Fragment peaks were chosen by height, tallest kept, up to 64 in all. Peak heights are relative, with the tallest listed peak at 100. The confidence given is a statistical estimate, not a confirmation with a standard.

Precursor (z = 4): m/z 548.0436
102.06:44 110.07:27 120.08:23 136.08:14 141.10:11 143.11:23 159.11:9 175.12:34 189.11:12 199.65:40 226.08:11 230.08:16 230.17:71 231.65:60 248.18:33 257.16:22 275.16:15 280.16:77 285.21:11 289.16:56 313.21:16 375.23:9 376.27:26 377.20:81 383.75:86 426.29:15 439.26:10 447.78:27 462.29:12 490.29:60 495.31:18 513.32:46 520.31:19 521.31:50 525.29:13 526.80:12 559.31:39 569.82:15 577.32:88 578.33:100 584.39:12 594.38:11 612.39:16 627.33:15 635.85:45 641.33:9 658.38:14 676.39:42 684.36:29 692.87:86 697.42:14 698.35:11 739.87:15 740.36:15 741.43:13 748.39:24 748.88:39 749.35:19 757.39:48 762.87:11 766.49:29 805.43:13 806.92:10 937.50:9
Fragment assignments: y(1)+ = 175.12; y(4)+ = 766.49; y(4)++ = 383.75; y(5)++ = 447.78; y(6)++ = 521.31; y(7)++ = 578.33; y(8)++ = 635.85; y(9)++ = 692.87; y(10)++ = 757.39; y(11)++ = 806.92; b(1)+ = 377.20; b(2)+ = 490.29; b(3)+ = 577.32; b(4)+ = 676.39; b(5)+ = 805.43; y(4)-NH3++ = 375.23; y(5)-NH3++ = 439.26; y(7)-NH3++ = 569.82; y(8)-NH3++ = 627.33; y(9)-NH3++ = 684.36; y(10)-H2O++ = 748.39; y(10)-NH3++ = 748.88; b(2)-CH4SO+ = 426.29; b(3)-CH4SO+ = 513.32; b(3)-H2O+ = 559.31; b(4)-CH4SO+ = 612.39; b(4)-H2O+ = 658.38; b(5)-CH4SO+ = 741.43; a(2)+ = 462.29; int(ND) = 230.08; E immonium = 102.06; H immonium = 110.07; F immonium = 120.08; whole tag = 230.17
Likeliest peptide: [TMT6plex]-M[Oxidation]ISVENDNFQPHK[TMT6plex]R 99%
PTMs: a TMT 6/10/11-plex tag on the N-terminus, oxidation on M1 and a TMT 6/10/11-plex tag on K13; Molecular formula: C89[13C]8H155N25[15N]2O28S; Precursor mass error: -0.5 ppm; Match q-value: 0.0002; Residues whose order the peaks leave open: P11-K13

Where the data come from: Sampled organism(s): Gallus gallus. Sample conditions: strain: specific-pathogen-free chicken; material: bursa of Fabricius; fraction: 5. Digestion protease: trypsin. Fragmentation was carried out by HCD, with Q Exactive Plus as the instrument.